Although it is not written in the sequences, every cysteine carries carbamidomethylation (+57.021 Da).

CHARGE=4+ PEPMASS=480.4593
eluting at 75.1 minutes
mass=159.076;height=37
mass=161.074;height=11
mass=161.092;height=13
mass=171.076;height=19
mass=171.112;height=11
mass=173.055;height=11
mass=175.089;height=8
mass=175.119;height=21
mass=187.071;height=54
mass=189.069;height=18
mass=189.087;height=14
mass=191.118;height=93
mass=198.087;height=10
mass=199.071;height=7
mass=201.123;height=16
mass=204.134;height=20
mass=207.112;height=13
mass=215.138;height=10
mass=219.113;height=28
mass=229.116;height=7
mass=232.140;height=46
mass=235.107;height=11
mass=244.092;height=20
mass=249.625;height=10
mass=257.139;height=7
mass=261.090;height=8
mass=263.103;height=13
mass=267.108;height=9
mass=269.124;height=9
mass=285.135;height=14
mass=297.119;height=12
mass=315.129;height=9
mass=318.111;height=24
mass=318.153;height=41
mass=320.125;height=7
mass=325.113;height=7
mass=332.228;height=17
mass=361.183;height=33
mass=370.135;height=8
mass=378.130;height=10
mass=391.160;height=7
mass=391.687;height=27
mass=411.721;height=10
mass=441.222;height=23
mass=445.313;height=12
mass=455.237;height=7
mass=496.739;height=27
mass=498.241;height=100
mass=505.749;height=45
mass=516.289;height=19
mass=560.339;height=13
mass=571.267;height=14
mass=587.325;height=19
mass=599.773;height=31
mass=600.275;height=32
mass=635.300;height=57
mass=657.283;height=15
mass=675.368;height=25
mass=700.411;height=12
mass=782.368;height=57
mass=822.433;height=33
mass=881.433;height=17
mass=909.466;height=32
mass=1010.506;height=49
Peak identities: 175.119 = y1 | 232.140 = y2 | 361.183 = y3 | 498.241 = y4 | 249.625 = y4 2+ | 635.300 = y5 | 318.153 = y5 2+ | 782.368 = y6 | 391.687 = y6 2+ | 881.433 = y7 | 441.222 = y7 2+ | 571.267 = y9 2+ | 599.773 = y10 2+ | 657.283 = y11 2+ | 219.113 = b2 | 391.160 = b4 | 496.739 = y8-H2O 2+ | 191.118 = a2 | 161.074 = int. GM-CO | 173.055 = int. GD | 189.069 = int. GM | 201.123 = int. EV-CO | 229.116 = int. EV | 257.139 = int. FH-CO | 261.090 = int. ME | 267.108 = int. HE | 285.135 = int. FH | 318.111 = int. GME | 320.125 = int. FGD | 600.275 = y10 2+ M+1
Candidate: AFGDNTDGMEVFHHEGR
How sure: near certain
Elemental formula: C81H115N25O28S | Precursor error: +0.9 ppm | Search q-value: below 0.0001 | Source protein: Twin-arginine translocation pathway signal sequence domain protein (SPO1860, Q5LSA8) | Order taken from the database: A1-F2, G3-D4, N5-T6, M9-E10
Likely interfering peptide: ADAGITSFDDLKGK/3 at m/z 479.91, with 187.071 = b2 | 204.134 = y2 | 315.129 = b4 | 332.228 = y3 | 445.313 = y4 | 560.339 = y5 | 675.368 = y6 | 822.433 = y7 | 909.466 = y8

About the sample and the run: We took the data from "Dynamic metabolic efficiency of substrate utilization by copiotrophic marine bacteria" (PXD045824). Organisms in this study: Alteromonas macleodii and Ruegeria pomeroyi DSS-3. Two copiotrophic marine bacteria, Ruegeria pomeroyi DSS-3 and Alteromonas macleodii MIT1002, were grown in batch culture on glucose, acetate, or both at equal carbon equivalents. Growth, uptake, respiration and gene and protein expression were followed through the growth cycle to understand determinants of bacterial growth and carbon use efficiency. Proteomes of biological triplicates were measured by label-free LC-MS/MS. Conditions of this sample: strain: DSS-3; material: cells; medium: acetate. enzyme=trypsin. Measurements were performed with Orbitrap Fusion as the instrument.